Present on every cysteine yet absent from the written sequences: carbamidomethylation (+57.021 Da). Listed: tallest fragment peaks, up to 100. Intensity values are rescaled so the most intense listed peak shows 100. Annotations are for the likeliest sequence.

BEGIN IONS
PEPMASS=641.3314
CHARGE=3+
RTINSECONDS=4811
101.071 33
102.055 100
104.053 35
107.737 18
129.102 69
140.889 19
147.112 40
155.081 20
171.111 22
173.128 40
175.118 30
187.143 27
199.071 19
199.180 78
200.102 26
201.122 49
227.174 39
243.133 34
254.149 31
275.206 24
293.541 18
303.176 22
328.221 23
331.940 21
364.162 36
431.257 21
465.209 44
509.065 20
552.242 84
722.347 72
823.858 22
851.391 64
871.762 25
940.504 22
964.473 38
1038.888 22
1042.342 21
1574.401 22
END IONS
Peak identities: {"147.11": "y1 +K", "364.16": "y3 +GC", "465.21": "y4 +T", "552.24": "y5 +S", "722.35": "y7 +GL", "851.39": "y8 +E", "964.47": "y9 +I", "227.17": "b2 +II", "328.22": "b3 +T", "129.10": "y1-H2O", "940.50": "b9-H2O", "199.18": "a2", "102.06": "imm E"}
Likeliest peptide: IITLDTATEIEGLSTGCK
Est. probability: 99%
Modified residues: only the fixed ones; Molecular formula: C81H140N20O31S; Mass error: +0.5 ppm; Share of listed intensity explained: 52%; Bonds covered: 9 of 17; Protein's organism: Homo sapiens; Measured neutral mass: 1920.972 Da; Residues whose order the peaks leave open: L4-E9, G12-L13, G16-C17

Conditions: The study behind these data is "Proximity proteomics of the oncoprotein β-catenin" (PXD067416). Biological source: Homo sapiens. The study maps proteins near β-catenin (CTNNB1) in 293T cells by proximity biotinylation. BioID-tagged β-catenin was compared with a BioID-only control after 18 h of biotin labelling. N- and C-terminal TurboID fusions were compared with a TurboID-only control after 0.5 h and 3 h of labelling. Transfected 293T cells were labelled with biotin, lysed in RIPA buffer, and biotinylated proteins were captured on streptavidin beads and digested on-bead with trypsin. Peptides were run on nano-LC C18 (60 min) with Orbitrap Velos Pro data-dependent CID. The sample: strain: HEK293T; material: cells, streptavidin pull-down of biotinylated proteins; treatment: biotin; dose: 500 µM biotin; time: 0.5 h biotin labelling; medium: DMEM with 10% fetal bovine serum. Digestion protease: trypsin. Peptides were fragmented with HCD and the spectra were recorded on LTQ Orbitrap Velos.